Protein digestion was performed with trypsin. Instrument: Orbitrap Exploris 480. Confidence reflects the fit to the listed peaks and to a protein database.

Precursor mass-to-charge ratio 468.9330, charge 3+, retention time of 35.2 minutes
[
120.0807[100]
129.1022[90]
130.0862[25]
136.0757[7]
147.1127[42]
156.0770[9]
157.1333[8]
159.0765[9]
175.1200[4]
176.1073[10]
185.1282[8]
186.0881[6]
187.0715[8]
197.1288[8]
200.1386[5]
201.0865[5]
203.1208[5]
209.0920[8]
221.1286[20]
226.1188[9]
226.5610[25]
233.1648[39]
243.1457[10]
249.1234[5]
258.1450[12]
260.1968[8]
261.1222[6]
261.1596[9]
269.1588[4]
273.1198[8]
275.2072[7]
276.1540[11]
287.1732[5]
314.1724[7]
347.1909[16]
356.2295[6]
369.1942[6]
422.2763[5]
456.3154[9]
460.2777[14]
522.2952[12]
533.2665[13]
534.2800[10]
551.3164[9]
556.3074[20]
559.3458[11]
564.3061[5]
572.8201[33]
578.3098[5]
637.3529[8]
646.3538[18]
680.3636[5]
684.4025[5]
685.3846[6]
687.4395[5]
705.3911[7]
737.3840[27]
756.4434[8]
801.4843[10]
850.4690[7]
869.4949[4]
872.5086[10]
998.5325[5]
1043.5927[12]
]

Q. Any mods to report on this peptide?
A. No reportable modification.

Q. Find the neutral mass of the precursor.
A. Computed: 1403.777 Da. Method: (m/z − 1.00728) × 3.

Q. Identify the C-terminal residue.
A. Lysine, i.e. K.

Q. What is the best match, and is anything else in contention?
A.
- IFTGNANKVLAEK: 0.99

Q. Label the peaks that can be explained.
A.
mz,ion
147.1127,y1
276.1540,y2
347.1909,y3
460.2777,y4
559.3458,y5
687.4395,y6
801.4843,y7
872.5086,y8
1043.5927,y10
522.2952,y10++
572.8201,y11++
646.3538,y12++
261.1596,b2
533.2665,b5
129.1022,y1-H2O
130.0862,y1-NH3
258.1450,y2-H2O
564.3061,y11-NH3++
637.3529,y12-H2O++
243.1457,b2-H2O
556.3074,b11-H2O++
233.1648,a2
157.1333,internal LA-CO
159.0765,internal TG
185.1282,internal LA
186.0881,internal NA
201.0865,internal AE
221.1286,internal FT-CO
249.1234,internal FT
273.1198,internal TGN
314.1724,internal LAE
120.0807,immonium F
Apparently also in the isolation window: NKIAELGEEFKK, 3+, precursor 469.26. Ions: y2 275.2072, b3 356.2295, y3 422.2763, y4 551.3164, y5 680.3636, y6 737.3840, y7 850.4690